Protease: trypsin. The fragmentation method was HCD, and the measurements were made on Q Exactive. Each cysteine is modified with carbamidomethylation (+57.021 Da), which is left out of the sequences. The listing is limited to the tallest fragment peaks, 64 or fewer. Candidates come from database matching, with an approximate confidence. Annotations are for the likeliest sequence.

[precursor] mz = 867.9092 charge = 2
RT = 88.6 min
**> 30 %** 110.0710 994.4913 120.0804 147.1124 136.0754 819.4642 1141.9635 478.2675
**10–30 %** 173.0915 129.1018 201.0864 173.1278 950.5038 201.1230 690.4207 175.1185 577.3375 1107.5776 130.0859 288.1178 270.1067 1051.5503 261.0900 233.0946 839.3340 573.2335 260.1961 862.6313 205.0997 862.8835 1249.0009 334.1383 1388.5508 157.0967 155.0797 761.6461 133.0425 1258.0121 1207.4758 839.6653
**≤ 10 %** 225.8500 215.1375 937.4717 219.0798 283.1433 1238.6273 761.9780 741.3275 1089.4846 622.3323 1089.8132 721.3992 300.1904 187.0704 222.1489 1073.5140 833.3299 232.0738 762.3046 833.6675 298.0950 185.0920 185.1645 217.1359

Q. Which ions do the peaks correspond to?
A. y1 +R = 175.12, y5 = 622.33, y6 +V = 721.40, y8 +SE = 937.47, y9 +G = 994.49, y10 +I = 1107.58, y11 +M = 1238.63, b2 +GE = 187.07, b3 +F = 334.14, b6 +YMI = 741.33, imm(F) = 120.08, imm(Y) = 136.08

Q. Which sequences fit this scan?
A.
- GEFYMIGSEVGNYLR (confident, 99%)

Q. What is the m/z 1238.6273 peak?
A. m/z 1238.6273: y11, the last 11 residues (MIGSEVGNYLR), charge 1+.

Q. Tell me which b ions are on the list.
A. b2, b3 and b6.

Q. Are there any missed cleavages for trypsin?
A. No, none.

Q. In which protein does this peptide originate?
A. SWI/SNF-related matrix-associated actin-dependent regulator of chromatin subfamily B member 1 (SMARCB1, Q12824), residues 23 to 37.